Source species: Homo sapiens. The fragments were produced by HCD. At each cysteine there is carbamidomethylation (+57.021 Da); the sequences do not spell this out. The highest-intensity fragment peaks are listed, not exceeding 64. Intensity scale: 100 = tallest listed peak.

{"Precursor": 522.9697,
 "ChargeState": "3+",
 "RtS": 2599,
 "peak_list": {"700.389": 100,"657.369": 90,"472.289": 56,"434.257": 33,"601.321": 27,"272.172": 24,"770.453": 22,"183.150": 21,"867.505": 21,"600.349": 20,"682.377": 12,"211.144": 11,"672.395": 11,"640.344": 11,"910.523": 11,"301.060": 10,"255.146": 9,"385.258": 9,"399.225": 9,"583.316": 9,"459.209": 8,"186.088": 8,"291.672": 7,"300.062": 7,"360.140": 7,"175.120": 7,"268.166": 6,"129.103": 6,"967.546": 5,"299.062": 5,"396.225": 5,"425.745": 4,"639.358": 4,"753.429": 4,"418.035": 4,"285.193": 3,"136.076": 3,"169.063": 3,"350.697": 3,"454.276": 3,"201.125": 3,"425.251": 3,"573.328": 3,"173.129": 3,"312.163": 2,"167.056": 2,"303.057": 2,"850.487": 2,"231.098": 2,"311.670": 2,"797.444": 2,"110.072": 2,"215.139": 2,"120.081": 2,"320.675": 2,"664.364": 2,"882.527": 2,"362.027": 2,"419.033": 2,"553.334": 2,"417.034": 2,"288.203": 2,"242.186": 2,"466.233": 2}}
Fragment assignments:
ion	m/z
y(1) +R	175.120
y(2) +P	272.172
y(3) +I	385.258
y(4) +S	472.289
y(5) +Q	600.349
y(6) +G	657.369
y(7) +L	770.453
y(8) +P	867.505
y(8)++	434.257
b(2) +KL	242.186
b(5) +TEE	601.321
b(6) +V	700.389
b(6)++	350.697
b(7) +P	797.444
b(7)++	399.225
b(8) +L	910.523
b(9) +G	967.546
y(2)-NH3	255.146
y(4)-H2O	454.276
y(5)-H2O++	291.672
y(6)-H2O	639.358
y(6)-NH3	640.344
y(6)-NH3++	320.675
y(7)-NH3	753.429
y(8)-NH3	850.487
y(8)-H2O++	425.251
y(8)-NH3++	425.745
b(5)-H2O	583.316
b(6)-H2O	682.377
a(5)	573.328
a(6)	672.395
a(8)	882.527
int. SI-CO	173.129
int. PL-CO	183.150
int. GQ	186.088
int. SI	201.125
int. PL	211.144
int. LT	215.139
int. TE	231.098
int. PLG	268.166
int. TEE	360.140
int. PLGQ	396.225
int. TEEV	459.209
Call: KLTEEVPLGQSIPR
P(correct): 99%
Chemical formula: C69H119N19O22 | Calculated mass: 1565.8777 Da | Error: +6.1 ppm | Cleavages seen: 10 of 13 | Protein: E3 ubiquitin-protein ligase RNF31 (RNF31, Q96EP0) | Organism: Homo sapiens